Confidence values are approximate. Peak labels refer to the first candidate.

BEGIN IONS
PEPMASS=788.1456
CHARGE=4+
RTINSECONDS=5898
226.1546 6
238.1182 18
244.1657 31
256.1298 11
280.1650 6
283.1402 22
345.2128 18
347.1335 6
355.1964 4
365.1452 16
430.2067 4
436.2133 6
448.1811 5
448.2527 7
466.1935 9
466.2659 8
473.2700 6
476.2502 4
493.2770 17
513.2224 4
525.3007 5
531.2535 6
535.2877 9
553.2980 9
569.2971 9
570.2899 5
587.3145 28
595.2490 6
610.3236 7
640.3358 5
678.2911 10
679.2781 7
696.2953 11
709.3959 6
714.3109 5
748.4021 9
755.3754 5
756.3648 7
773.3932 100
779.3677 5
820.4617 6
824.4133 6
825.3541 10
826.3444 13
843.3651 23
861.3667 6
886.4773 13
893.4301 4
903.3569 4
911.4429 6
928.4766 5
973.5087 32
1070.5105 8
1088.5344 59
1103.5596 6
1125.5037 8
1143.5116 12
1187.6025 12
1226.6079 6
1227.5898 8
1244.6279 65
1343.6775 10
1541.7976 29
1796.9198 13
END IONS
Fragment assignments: 226.1546 y2-H2O, 238.1182 internal PSA-H2O, 244.1657 y2, 256.1298 internal PSA, 283.1402 internal PNA, 345.2128 y3, 347.1335 b3-H2O, 355.1964 internal PTVG, 365.1452 b3, 430.2067 internal FPNA, 448.1811 b4-H2O, 466.1935 b4, 466.2659 internal PLPSA, 473.2700 y4, 493.2770 internal PNAPL, 553.2980 internal PSAPTV, 569.2971 y5-H2O, 570.2899 y5-NH3, 587.3145 y5, 595.2490 b5-H2O, 696.2953 b6-H2O, 714.3109 b6, 755.3754 y6-H2O, 756.3648 y6-NH3, 773.3932 y6, 843.3651 b7-H2O, 886.4773 y7, 973.5087 y8, 1088.5344 y9, 1125.5037 b10-H2O, 1143.5116 b10, 1187.6025 y10, 1226.6079 y11-H2O, 1227.5898 y11-NH3, 1244.6279 y11, 1541.7976 y14, 1796.9198 y17
Likeliest peptide: NSYTFTFPNAPLPSAPTVGVDSIWNQTPK
Estimated confidence: 99%
Modifications: none
Elemental formula: C145H213N35O44
Theoretical neutral mass: 3148.5506 Da
Precursor error: +0.9 ppm
Matched intensity: 78%
Cleavages seen: 16 of 28
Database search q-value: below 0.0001
Source protein: Serine hydrolase domain-containing protein (SMACR_03778, A0A8S8ZE55)
Organism: Sordaria macrospora
Observed mass: 3148.553 Da
Order not shown by the fragments: N1-Y3, F5-T6, F7-A10, P11-L12, P13-A15, P16-V18, P28-K29

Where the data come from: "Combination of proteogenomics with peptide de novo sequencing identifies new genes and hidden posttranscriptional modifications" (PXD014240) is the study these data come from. Sample organism: Sordaria macrospora. Experimental condition: strain: R19027 (wild type); genotype: wild type; genome: PRJNA391581; material: mycelium; time: 7 days; medium: BMM liquid medium; method: trypsin digestion, pH 8. The proteins underwent trypsin digestion.